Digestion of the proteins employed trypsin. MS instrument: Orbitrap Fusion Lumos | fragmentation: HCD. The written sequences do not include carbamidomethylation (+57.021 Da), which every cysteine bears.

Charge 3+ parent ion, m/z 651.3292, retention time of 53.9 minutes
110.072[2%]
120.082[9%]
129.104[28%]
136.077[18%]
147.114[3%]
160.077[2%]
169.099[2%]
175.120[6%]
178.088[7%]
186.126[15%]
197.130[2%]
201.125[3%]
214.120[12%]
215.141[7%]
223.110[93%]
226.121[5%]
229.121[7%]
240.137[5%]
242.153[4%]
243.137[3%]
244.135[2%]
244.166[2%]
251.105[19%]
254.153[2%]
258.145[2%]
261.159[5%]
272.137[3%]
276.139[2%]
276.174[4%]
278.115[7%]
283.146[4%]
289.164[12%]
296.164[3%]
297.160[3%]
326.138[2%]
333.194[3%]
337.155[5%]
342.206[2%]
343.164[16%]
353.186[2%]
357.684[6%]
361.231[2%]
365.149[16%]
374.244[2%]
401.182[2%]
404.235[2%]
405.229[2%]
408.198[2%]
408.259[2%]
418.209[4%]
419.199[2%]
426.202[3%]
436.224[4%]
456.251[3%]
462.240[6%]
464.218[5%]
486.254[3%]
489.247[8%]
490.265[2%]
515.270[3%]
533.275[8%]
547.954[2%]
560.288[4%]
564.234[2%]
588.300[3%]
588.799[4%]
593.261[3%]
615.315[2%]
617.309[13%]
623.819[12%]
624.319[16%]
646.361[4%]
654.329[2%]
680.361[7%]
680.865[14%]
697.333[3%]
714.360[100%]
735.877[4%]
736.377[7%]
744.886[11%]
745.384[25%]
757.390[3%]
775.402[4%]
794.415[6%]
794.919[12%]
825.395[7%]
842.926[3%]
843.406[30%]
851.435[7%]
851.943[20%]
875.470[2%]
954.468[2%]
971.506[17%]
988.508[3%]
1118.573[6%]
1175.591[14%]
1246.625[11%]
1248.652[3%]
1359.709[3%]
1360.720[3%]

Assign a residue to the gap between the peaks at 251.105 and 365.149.
The gap amounts to 114.044; the matching residue is asparagine (N) at residue mass 114.043.

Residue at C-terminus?
R, arginine.

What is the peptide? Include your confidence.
{"SYNVEIAGFKEPGAAENR": "99%"}

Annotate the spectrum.
imm(F) at 120.082; imm(Y) at 136.077; y1 at 175.120; internal-NV-28 at 186.126; internal-VE-28 at 201.125; internal-NV at 214.120; internal-EI-28 at 215.141; a2 at 223.110; internal-PGA at 226.121; internal-VE at 229.121; internal-KE-18 at 240.137; internal-IAG at 242.153; internal-EI at 243.137; b2 at 251.105; internal-KE at 258.145; y2-17 at 272.137; internal-AGF at 276.139; internal-FK at 276.174; internal-YN at 278.115; y2 at 289.164; internal-PGAA at 297.160; internal-GFK at 333.194; a3 at 337.155; internal-VEI at 342.206; internal-NVE at 343.164; y7^2 at 357.684; b3 at 365.149; y3-17 at 401.182; internal-AGFK at 404.235; y3 at 418.209; internal-PGAAE at 426.202; a4 at 436.224; internal-NVEI at 456.251; internal-GFKE at 462.240; b4 at 464.218; y9^2 at 486.254; y4 at 489.247; y5 at 560.288; y11^2 at 588.300; y11^2+i at 588.799; b5 at 593.261; y6 at 617.309; y12^2 at 623.819; y12^2+i at 624.319; y13^2 at 680.361; y7-17 at 697.333; y7 at 714.360; y14-18^2 at 735.877; y14-17^2 at 736.377; y14^2 at 744.886; y15^2 at 794.415; y8-18 at 825.395; y16-17^2 at 842.926; y8 at 843.406; y16^2 at 851.435; y9-17 at 954.468; y9 at 971.506; y10 at 1118.573; y11 at 1175.591; y12 at 1246.625; y13 at 1359.709; y13+i at 1360.720

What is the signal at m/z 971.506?
The peak at m/z 971.506 belongs to y9, i.e. the last 9 residues (KEPGAAENR), charge 1+.

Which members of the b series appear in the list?
b2, b3, b4 and b5.

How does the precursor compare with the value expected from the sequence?
The m/z should be 651.3218 in theory, so the error is +11.4 ppm.

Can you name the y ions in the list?
y1, y2, y3, y4, y5, y6, y7, y8, y9, y10, y11, y12, y13, y14, y15 and y16.